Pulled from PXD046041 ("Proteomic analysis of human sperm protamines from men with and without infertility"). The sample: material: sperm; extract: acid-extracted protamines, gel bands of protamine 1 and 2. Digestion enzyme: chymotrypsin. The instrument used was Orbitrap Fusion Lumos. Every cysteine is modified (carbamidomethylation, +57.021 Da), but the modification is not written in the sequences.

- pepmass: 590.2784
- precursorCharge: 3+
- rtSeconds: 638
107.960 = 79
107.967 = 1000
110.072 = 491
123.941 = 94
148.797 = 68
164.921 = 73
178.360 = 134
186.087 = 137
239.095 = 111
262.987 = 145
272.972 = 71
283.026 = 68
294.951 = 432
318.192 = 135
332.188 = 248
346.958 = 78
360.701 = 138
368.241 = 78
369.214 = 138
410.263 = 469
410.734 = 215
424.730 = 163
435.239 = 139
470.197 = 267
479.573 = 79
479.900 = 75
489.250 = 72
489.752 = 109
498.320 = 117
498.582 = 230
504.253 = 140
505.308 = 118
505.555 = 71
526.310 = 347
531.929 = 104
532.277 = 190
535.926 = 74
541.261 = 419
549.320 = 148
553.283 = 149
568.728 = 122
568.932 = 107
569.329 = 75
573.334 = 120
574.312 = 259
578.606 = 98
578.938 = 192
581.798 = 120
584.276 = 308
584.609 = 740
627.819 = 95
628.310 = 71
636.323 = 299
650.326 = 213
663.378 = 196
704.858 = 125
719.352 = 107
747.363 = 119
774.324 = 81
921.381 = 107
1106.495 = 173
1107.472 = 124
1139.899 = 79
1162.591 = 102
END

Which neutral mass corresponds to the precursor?
With 1.00728 as the proton mass, (m/z − 1.00728) × 3 = 1767.813 Da.

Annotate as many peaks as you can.
470.20 -> y4; 921.38 -> y8; 526.31 -> b4; 663.38 -> b5 +H; 332.19 -> b5^2; 360.70 -> b6^2 +G; 424.73 -> b7^2 +Q; 489.25 -> b8^2 +E; 553.28 -> b9^2 +Q; 1162.59 -> b10 +G; 581.80 -> b10^2; 650.33 -> b11^2 +H; 747.36 -> b13^2 +HG; 774.32 -> y7-H2O; 498.32 -> a4; 584.28 -> precursor-H2O^3; 584.61 -> precursor-NH3^3; 110.07 -> immonium H

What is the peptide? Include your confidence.
RQQLHGQEQGHHGQE
Reliability: confident

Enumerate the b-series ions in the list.
b4, b5, b6, b7, b8, b9, b10, b11 and b13.